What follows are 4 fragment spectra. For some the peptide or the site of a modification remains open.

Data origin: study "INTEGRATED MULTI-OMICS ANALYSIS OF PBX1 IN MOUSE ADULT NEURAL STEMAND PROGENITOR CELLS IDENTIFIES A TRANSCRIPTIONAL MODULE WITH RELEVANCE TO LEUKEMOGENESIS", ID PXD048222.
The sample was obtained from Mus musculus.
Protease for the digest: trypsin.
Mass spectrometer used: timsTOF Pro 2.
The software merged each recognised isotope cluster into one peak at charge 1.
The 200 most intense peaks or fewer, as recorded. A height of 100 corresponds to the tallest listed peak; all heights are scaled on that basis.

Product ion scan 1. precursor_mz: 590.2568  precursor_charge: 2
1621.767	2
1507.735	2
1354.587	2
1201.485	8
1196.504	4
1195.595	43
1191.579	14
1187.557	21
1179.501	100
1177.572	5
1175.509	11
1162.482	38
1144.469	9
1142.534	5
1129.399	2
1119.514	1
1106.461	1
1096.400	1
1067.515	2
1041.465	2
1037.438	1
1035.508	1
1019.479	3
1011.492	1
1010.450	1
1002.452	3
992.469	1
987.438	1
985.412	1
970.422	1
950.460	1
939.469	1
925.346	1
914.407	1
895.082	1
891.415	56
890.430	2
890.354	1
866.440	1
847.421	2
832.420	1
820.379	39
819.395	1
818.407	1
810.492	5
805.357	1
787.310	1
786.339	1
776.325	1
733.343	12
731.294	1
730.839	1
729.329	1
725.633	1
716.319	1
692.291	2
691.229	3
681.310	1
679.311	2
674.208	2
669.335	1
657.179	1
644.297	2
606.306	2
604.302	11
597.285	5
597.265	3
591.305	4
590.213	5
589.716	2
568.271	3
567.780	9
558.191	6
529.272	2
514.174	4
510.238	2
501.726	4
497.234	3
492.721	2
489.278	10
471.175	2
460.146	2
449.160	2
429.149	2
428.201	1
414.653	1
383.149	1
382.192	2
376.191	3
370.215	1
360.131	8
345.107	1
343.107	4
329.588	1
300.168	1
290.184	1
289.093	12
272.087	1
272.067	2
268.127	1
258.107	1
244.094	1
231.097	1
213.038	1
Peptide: no peptide assigned

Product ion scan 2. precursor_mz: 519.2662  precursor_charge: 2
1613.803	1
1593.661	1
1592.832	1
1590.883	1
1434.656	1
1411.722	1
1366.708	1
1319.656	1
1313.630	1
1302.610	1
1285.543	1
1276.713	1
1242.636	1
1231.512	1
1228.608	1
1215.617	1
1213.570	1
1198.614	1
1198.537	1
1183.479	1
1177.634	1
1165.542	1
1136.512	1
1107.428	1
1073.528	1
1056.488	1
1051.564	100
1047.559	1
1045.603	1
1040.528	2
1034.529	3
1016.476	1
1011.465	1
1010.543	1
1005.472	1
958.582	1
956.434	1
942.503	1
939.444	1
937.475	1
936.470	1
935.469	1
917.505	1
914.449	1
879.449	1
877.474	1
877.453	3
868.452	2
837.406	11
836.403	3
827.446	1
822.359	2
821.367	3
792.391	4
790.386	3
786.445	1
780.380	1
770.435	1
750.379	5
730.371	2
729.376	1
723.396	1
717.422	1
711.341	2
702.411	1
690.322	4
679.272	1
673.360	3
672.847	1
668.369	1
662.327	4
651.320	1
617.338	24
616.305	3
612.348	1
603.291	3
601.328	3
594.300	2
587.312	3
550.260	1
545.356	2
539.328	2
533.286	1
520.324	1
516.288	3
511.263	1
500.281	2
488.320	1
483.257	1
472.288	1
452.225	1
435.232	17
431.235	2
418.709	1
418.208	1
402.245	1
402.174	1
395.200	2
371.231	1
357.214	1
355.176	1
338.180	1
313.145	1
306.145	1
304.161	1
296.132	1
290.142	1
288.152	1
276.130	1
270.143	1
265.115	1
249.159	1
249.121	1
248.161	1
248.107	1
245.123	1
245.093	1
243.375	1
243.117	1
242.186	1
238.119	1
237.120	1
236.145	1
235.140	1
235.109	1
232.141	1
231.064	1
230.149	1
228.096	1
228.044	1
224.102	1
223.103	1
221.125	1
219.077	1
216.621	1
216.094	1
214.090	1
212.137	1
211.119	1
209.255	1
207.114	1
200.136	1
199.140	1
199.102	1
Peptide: SLSYSPVER, likely
Fragment assignments:
304.161	y2
500.281	y4
587.312	y5
750.379	y6
837.406	y7
288.152	b3
483.257	y4-NH3
270.143	b3-H2O

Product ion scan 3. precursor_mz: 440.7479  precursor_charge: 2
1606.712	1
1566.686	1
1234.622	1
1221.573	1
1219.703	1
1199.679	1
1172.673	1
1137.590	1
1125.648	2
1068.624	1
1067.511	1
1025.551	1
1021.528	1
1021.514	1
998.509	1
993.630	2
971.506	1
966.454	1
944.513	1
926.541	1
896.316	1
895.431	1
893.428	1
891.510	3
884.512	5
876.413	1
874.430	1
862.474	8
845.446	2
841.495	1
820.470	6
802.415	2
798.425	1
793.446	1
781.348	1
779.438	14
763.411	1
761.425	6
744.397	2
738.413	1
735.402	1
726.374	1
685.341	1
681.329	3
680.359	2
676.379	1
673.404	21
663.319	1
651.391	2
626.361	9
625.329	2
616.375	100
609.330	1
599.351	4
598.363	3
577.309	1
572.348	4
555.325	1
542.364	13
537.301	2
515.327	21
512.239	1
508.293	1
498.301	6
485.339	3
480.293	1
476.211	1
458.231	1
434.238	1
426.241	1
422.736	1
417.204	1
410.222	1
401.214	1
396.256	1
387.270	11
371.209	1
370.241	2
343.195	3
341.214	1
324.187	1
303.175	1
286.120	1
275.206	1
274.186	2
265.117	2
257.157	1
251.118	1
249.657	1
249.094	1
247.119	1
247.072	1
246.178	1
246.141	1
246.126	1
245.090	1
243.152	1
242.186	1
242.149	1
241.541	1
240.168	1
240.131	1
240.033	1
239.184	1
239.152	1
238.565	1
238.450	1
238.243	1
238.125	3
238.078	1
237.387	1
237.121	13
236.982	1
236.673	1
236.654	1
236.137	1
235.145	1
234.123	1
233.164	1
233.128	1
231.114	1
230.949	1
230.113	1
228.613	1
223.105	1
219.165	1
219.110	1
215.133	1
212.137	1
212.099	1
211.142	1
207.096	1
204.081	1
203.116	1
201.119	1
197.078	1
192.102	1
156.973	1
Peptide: TYTQLVR, probable
Matched intensity: 59%
Species: Mus musculus
Fragment assignments:
274.186	y2
387.270	y3
515.327	y4
616.375	y5
779.438	y6
265.117	b2
257.157	y2-NH3
370.241	y3-NH3
498.301	y4-NH3
249.657	y4-NH3(2+)
598.363	y5-H2O
599.351	y5-NH3
761.425	y6-H2O
476.211	b4-H2O
237.121	a2
230.113	internal TQ
242.149	internal QL
341.214	internal QLV
343.195	internal TQL
231.114	internal TQ iso1
238.125	a2 iso1

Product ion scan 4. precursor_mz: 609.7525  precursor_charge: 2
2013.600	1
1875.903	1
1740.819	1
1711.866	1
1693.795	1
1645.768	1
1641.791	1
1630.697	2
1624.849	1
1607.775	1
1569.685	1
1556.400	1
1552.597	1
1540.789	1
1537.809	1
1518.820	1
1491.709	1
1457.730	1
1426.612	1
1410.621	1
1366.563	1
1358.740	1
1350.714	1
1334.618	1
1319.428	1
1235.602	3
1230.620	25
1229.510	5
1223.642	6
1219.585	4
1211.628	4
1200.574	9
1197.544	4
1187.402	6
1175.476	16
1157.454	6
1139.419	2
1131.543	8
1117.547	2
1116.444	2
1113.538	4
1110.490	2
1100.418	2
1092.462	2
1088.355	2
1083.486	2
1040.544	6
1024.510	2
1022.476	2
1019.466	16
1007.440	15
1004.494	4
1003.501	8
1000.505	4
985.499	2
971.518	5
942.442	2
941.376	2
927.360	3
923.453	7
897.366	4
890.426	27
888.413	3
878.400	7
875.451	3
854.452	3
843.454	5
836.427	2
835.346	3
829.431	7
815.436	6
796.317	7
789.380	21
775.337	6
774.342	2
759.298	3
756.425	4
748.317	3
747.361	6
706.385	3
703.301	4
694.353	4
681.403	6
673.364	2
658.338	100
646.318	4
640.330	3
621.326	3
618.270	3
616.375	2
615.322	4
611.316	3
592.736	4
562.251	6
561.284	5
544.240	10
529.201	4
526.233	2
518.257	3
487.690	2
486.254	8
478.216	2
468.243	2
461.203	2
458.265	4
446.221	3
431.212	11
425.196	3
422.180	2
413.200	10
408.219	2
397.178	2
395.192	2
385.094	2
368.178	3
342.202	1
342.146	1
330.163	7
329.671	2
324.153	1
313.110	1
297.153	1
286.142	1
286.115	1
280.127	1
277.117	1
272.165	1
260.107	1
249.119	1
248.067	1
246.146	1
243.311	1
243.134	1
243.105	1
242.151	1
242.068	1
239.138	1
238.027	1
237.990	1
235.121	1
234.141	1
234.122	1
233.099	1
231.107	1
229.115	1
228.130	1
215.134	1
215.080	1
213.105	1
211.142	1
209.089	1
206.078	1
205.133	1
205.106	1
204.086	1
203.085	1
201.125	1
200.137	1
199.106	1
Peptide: unassigned